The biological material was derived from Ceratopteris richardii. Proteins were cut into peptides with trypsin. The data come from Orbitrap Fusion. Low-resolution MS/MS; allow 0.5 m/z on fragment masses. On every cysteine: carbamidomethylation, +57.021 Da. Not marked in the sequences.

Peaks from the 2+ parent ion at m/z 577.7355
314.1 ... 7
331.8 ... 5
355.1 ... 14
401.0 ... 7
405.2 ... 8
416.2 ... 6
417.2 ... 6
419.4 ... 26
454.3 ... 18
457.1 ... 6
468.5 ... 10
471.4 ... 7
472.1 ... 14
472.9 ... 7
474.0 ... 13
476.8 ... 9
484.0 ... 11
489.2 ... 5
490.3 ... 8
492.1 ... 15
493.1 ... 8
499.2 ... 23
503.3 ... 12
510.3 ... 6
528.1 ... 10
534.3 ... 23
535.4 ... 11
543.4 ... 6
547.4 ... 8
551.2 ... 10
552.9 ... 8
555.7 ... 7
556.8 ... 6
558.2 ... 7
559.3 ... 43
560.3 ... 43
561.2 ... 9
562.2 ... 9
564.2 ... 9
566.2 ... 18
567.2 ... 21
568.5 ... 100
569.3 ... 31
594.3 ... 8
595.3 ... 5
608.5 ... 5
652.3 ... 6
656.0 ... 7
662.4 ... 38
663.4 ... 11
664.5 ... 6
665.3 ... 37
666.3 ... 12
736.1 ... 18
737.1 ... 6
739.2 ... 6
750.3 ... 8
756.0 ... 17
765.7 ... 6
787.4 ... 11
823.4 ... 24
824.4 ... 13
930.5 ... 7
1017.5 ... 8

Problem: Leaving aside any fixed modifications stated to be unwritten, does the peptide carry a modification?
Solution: None.

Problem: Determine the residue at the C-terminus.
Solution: R, that is, arginine.

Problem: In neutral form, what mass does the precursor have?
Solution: Applying (m/z − 1.00728) × 2 yields 1153.456 Da.

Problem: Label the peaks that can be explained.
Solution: [(405.2, "y3"), (534.3, "y4"), (665.3, "y5"), (823.4, "y7"), (476.8, "y8++"), (490.3, "b5"), (750.3, "b7"), (314.1, "b3-H2O"), (472.1, "b5-H2O"), (568.5, "p-H2O++"), (535.4, "y4 iso1"), (666.3, "y5 iso1"), (824.4, "y7 iso1")]

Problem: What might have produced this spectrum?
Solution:
1. DSESAMETER: 99%

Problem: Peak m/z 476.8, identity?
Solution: The signal at m/z 476.8 is annotated y8++: the last 8 residues (ESAMETER), charge 2+.

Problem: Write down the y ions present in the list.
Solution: y3, y4, y5, y7 and y8.

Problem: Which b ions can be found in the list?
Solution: b5 and b7.

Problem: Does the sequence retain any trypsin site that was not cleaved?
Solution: Count: 0.